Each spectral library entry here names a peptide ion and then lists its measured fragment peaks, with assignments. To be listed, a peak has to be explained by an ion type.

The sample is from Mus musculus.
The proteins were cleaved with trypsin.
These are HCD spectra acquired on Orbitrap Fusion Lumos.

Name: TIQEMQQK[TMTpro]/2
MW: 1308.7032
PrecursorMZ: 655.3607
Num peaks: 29
101.071 27 imm Q
104.053 13 imm M
187.144 86 a(2)
215.139 25 b(2)
230.114 17 int QE-CO
240.098 17 int QE-H2O
242.150 7 int IQ
258.109 57 int QE
260.107 12 int MQ
305.215 12 tag ion
343.198 29 b(3)
371.139 12 int QEM-H2O
389.149 17 int QEM
451.320 100 y(1)
454.231 6 b(4)-H2O
472.241 23 b(4)
539.289 24 y(6)-H2O^2
561.369 11 y(2)-H2O
562.353 30 y(2)-NH3
579.379 74 y(2)
689.428 14 y(3)-H2O
690.411 43 y(3)-NH3
707.438 46 y(3)
821.450 6 y(4)-NH3
838.479 48 y(4)
949.509 6 y(5)-H2O
967.521 30 y(5)
1078.551 8 y(6)-NH3
1095.580 9 y(6)
Assignment confidence: 0.99

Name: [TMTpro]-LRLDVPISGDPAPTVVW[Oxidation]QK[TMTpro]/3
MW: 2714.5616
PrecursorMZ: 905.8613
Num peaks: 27
171.113 10 int PT-CO
181.097 15 int PT-H2O
199.108 16 int PT
280.166 14 int PIS-H2O
298.176 16 int PIS
305.215 13 tag ion
401.759 27 b(4)^2
451.322 57 y(1)
499.821 10 b(6)^2
562.352 10 y(2)-NH3
579.379 37 y(2)
685.903 100 b(10)^2
734.431 20 b(11)^2
760.943 8 b(12)-H2O^2
763.442 67 y(3)-H2O
769.948 34 b(12)^2
781.456 20 y(3)
802.513 40 b(4)
859.990 16 b(14)-H2O^2
868.997 11 b(14)^2
880.524 30 y(4)
884.555 11 b(5)-NH3
901.580 13 b(5)
1177.690 9 y(7)
1370.799 73 b(10)
1510.895 21 a(12)
1538.897 12 b(12)
Assignment confidence: 0.90

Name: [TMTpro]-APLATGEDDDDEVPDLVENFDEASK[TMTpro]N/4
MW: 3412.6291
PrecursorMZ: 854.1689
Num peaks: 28
120.081 13 imm F
187.071 8 int GE
213.087 46 int PD
231.061 11 int DD
245.077 23 int ED
305.215 23 tag ion
326.171 63 int EVP
346.088 11 int DDD
348.256 12 a(1)
376.251 100 b(1)
403.146 8 int TGED
425.238 17 int VPDL
554.282 16 int PDLVE
558.396 12 a(3)
565.363 24 y(2)
586.389 72 b(3)
652.395 32 y(3)
657.426 89 b(4)
723.434 23 y(4)
758.474 33 b(5)
852.474 16 y(5)
944.534 19 b(7)
967.503 23 y(6)
1059.564 9 b(8)
1114.569 11 y(7)
1228.618 12 y(8)
1357.659 11 y(9)
1533.684 8 b(12)
Assignment confidence: 0.99

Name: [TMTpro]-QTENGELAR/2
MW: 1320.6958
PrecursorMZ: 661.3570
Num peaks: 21
158.092 16 y(1)-NH3
175.119 100 y(1)
229.130 12 y(2)-NH3
246.156 12 y(2)
305.214 14 tag ion
359.241 52 y(3)
405.279 15 a(1)
433.273 53 b(1)
534.321 18 b(2)
545.306 14 y(5)
642.322 11 y(6)-NH3
652.354 11 p-H2O^2
652.842 26 p-NH3^2
659.347 60 y(6)
663.362 27 b(3)
777.408 14 b(4)
834.427 19 b(5)
889.439 49 y(8)
946.444 12 b(6)-NH3
963.472 78 b(6)
1076.555 20 b(7)
Assignment confidence: 0.99